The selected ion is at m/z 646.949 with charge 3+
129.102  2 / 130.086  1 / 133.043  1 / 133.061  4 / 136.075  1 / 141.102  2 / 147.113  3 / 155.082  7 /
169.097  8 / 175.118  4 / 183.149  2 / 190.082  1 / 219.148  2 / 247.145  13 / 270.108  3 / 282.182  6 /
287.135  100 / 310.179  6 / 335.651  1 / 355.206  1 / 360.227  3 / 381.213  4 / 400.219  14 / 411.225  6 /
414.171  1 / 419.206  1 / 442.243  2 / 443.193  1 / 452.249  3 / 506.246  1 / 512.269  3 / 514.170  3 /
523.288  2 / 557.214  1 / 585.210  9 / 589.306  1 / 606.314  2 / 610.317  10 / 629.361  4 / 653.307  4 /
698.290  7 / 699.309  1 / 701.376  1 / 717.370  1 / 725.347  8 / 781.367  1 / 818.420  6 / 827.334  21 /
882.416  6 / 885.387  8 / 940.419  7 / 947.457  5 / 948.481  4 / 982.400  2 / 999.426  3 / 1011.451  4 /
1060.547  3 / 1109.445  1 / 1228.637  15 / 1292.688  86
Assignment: DC[+57.0215]THALELNC[+57.0215]DSAAAYK (confidence 99%)
PTMs: carbamidomethylation on C2 and carbamidomethylation on C10
Calculated monoisotopic mass: 1937.8248 Da
Intensity explained: 24%
Cleavages seen: 13 of 16
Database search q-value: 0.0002
Order taken from the database: D1-H4
Peaks accounted for: 147.113 [y1]; 310.179 [y2]; 381.213 [y3]; 452.249 [y4]; 523.288 [y5]; 610.317 [y6]; 725.347 [y7]; 885.387 [y8]; 443.193 [y8^2+]; 999.426 [y9]; 514.170 [b4]; 585.210 [b5]; 698.290 [b6]; 827.334 [b7]; 414.171 [b7^2+]; 940.419 [b8]; 129.102 [y1-H2O]; 130.086 [y1-NH3]; 982.400 [y9-NH3]; 557.214 [a5]; 133.043 [imm. C(cam)]; 136.075 [imm. Y]

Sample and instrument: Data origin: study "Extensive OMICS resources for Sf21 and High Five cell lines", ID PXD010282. The study's record names Spodoptera frugiperda and Trichoplusia ni. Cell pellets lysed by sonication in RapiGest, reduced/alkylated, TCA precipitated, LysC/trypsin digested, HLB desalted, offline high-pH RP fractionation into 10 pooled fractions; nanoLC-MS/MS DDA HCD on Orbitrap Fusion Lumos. Conditions of this sample: strain: High Five; material: cells; extract: tryptic peptides, high pH reversed-phase prefractionated; method: MaxQuant Andromeda peak list, HCD FTMS. Digestion protease: trypsin. The peak lists were processed by MaxQuant, which moves fragments of known charge to their 1+ m/z.